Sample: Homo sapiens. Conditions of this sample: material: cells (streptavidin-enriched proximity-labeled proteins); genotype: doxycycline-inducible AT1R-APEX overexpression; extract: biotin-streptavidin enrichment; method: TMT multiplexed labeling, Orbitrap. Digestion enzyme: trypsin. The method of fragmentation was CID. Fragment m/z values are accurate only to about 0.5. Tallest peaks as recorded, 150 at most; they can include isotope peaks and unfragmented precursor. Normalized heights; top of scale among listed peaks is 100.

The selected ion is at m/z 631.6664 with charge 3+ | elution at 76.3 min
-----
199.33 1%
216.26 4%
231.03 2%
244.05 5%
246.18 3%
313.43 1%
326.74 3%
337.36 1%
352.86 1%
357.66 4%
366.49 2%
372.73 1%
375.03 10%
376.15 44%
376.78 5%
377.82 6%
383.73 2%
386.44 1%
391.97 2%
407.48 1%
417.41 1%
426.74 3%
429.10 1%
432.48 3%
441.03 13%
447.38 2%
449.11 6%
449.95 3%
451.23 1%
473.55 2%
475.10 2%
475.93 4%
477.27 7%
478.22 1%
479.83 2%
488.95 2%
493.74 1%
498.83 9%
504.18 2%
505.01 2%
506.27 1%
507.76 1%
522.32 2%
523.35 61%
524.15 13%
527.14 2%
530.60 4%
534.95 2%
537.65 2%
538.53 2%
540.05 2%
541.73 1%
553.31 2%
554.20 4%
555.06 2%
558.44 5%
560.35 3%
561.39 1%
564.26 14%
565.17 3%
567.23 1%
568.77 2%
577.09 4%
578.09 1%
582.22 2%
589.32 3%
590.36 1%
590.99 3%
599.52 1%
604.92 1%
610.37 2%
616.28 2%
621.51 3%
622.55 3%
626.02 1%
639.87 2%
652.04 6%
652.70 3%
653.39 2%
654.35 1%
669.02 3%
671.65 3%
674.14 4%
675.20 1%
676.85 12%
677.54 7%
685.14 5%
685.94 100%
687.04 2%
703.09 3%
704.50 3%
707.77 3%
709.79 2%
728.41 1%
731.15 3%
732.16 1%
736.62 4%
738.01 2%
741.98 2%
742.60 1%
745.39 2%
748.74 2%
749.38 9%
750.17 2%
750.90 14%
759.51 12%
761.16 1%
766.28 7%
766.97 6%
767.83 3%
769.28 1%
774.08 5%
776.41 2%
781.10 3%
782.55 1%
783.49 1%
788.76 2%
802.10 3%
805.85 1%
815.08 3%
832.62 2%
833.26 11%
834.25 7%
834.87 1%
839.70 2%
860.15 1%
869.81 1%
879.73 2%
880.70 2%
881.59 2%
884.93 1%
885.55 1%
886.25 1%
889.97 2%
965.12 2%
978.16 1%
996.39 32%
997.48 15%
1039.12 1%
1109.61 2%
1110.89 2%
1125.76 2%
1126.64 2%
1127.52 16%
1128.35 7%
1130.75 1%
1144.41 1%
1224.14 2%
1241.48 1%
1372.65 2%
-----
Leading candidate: [+229.1629]-VFLDEYMNEFK[+229.1629], firm
PTMs: a TMT 6/10/11-plex tag on the N-terminus and a TMT 6/10/11-plex tag on K11
Molecular formula: C83[13C]8H135N15[15N]2O24S
Monoisotopic mass: 1891.9796 Da
Share of listed intensity explained: 53%
Taxon: Homo sapiens
Neutral mass: 1891.977 Da
Peak annotations:
m/z 376.15: y_1
m/z 523.35: y_2
m/z 766.28: y_4
m/z 449.11: y_5++
m/z 530.60: y_6++
m/z 652.70: y_8++
m/z 589.32: b_3
m/z 833.26: b_5
m/z 996.39: b_6
m/z 498.83: b_6++
m/z 1127.52: b_7
m/z 564.26: b_7++
m/z 685.94: b_9++
m/z 759.51: b_10++
m/z 749.38: y_4-NH3
m/z 676.85: b_9-H2O++
m/z 590.36: b_3 13C
m/z 834.25: b_5 13C
m/z 997.48: b_6 13C
m/z 1128.35: b_7 13C